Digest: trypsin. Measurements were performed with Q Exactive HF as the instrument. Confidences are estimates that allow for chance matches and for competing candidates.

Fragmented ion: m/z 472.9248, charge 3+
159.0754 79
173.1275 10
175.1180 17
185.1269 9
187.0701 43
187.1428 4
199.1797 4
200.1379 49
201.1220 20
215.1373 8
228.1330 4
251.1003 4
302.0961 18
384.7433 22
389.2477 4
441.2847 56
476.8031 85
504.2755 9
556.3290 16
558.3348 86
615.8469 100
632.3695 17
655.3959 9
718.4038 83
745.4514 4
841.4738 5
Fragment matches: {"175.1180": "y1", "556.3290": "y5", "655.3959": "y6", "384.7433": "y7(2+)", "441.2847": "y8(2+)", "476.8031": "y9(2+)", "558.3348": "y10(2+)", "615.8469": "y11(2+)", "187.0701": "b2", "302.0961": "b3", "159.0754": "a2", "185.1269": "internal-AL", "228.1330": "internal-VGA"}
Interpretation: DADYALLVGARPR (firm, 99%)
Error: +0.3 ppm
Intensity explained: 71%
Cleavages seen: 8 of 12